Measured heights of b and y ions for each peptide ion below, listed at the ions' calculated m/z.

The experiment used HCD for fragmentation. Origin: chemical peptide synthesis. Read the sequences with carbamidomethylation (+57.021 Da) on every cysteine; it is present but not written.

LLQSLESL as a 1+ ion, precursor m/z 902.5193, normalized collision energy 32
132.102,88 (y(1))
219.134,206 (y(2))
227.175,852 (b(2))
348.177,162 (y(3))
355.234,999 (b(3))
442.266,984 (b(4))
461.261,103 (y(4))
548.293,59 (y(5))
555.350,206 (b(5))
676.351,118 (y(6))
684.393,191 (b(6))
771.425,103 (b(7))
789.435,29 (y(7))

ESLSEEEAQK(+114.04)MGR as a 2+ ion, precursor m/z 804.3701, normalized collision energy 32
175.119,40 (y(1))
217.082,130 (b(2))
232.140,90 (y(2))
363.181,120 (y(3))
605.319,90 (y(4))
639.791,20 (y(10)^2)
733.377,120 (y(5))
804.414,999 (y(6))
933.457,180 (y(7))
1062.500,240 (y(8))
1191.542,150 (y(9))
1278.574,250 (y(10))
1391.658,30 (y(11))

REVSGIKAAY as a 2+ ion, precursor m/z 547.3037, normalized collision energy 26
182.081,110 (y(1))
253.118,70 (y(2))
324.155,60 (y(3))
385.219,30 (b(3))
385.730,40 (b(7)^2)
421.248,789 (b(8)^2)
452.250,80 (y(4))
456.767,999 (b(9)^2)
472.251,20 (b(4))
529.273,40 (b(5))
642.357,440 (b(6))
770.452,230 (b(7))
841.489,50 (b(8))